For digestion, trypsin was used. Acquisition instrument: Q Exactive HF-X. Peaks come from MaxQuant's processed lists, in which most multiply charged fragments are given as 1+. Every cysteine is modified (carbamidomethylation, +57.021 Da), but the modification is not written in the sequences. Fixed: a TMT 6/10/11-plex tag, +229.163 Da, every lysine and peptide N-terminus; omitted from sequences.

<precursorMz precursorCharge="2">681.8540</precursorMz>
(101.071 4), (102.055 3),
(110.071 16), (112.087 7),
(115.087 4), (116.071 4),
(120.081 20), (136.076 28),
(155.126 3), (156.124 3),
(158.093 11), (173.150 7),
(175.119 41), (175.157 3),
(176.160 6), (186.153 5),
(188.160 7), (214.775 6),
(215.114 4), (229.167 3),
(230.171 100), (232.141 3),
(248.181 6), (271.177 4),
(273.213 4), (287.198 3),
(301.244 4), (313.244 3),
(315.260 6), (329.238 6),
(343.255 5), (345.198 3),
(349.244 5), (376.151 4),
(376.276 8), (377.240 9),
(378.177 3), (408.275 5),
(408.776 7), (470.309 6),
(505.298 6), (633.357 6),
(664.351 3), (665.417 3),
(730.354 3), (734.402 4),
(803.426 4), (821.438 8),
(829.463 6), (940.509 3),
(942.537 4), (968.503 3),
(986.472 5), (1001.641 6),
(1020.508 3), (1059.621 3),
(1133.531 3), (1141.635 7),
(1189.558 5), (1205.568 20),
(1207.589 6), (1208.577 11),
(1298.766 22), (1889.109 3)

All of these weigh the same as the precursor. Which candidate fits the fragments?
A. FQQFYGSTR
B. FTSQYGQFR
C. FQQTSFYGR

Choice C (FQQTSFYGR).

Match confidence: 0.99
Fragment assignments: 175.12 is y_1; 232.14 is y_2; 730.35 is y_6; 986.47 is y_8; 377.24 is b_1; 505.30 is b_2; 633.36 is b_3; 734.40 is b_4; 821.44 is b_5; 968.50 is b_6; 158.09 is y_1-NH3; 215.11 is y_2-NH3; 378.18 is y_3-NH3; 803.43 is b_5-H2O; 349.24 is a_1; 940.51 is a_6; 101.07 is imm Q; 112.09 is imm R-NH3; 120.08 is imm F; 136.08 is imm Y; 230.17 is whole tag